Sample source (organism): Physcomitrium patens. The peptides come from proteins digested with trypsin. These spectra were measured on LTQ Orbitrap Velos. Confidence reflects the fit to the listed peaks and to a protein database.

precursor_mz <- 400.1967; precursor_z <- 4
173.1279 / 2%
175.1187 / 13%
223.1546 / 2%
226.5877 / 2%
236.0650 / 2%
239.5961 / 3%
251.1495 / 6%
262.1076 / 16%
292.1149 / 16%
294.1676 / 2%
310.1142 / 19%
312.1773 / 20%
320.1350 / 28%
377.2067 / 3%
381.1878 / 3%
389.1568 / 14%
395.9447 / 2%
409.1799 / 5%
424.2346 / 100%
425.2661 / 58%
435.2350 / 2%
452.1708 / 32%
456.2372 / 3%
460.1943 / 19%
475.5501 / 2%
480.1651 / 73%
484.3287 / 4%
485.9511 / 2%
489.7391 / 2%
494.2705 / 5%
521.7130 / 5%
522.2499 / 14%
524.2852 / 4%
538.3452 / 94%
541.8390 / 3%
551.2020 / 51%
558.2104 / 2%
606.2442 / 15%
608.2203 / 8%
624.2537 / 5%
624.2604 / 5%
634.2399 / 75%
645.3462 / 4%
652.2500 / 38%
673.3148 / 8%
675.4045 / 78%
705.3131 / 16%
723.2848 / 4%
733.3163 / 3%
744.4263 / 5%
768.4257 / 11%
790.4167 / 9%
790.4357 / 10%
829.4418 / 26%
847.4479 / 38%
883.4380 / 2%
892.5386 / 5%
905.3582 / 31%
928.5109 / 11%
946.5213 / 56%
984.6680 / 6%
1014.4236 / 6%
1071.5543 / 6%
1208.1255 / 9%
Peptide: [Gln->pyro-Glu]-QAHC[Carbamidomethyl]ATVGDHLLHR
Chance of being right: 99%
Other candidates: n/a
Formula: C67H104N24O20S | Calculated monoisotopic mass: 1596.7579 Da | Share of listed intensity explained: 78% | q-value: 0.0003 | Protein match: alanine--glyoxylate transaminase (LOC112287430, A9RWB7) | Protein positions: 379-392 | Residues the ladder does not order: Q1-H3
Annotated peaks:
173.1279 / 2% "?"
175.1187 / 13% "y1"
223.1546 / 2% "int HL-CO"
226.5877 / 2% "?"
236.0650 / 2% "?"
239.5961 / 3% "?"
251.1495 / 6% "int HL"
262.1076 / 16% "?"
292.1149 / 16% "?"
294.1676 / 2% "y2-H2O"
310.1142 / 19% "int GDH"
312.1773 / 20% "y2"
320.1350 / 28% "b3"
377.2067 / 3% "?"
381.1878 / 3% "?"
389.1568 / 14% "?"
395.9447 / 2% "?"
409.1799 / 5% "int VGDH"
424.2346 / 100% "y7++"
425.2661 / 58% "y3"
435.2350 / 2% "?"
452.1708 / 32% "a4"
456.2372 / 3% "?"
460.1943 / 19% "?"
475.5501 / 2% "?"
480.1651 / 73% "b4"
484.3287 / 4% "?"
485.9511 / 2% "?"
489.7391 / 2% "?"
494.2705 / 5% "?"
521.7130 / 5% "b10-H2O++"
522.2499 / 14% "?"
524.2852 / 4% "y9++"
538.3452 / 94% "y4"
541.8390 / 3% "?"
551.2020 / 51% "b5"
558.2104 / 2% "?"
606.2442 / 15% "?"
608.2203 / 8% "?"
624.2537 / 5% "a6"
624.2604 / 5% "?"
634.2399 / 75% "b6-H2O"
645.3462 / 4% "?"
652.2500 / 38% "b6"
673.3148 / 8% "?"
675.4045 / 78% "y5"
705.3131 / 16% "?"
723.2848 / 4% "?"
733.3163 / 3% "?"
744.4263 / 5% "?"
768.4257 / 11% "?"
790.4167 / 9% "?"
790.4357 / 10% "y6"
829.4418 / 26% "y7-H2O"
847.4479 / 38% "y7"
883.4380 / 2% "?"
892.5386 / 5% "?"
905.3582 / 31% "b9-H2O"
928.5109 / 11% "y8-H2O"
946.5213 / 56% "y8"
984.6680 / 6% "?"
1014.4236 / 6% "?"
1071.5543 / 6% "?"
1208.1255 / 9% "?"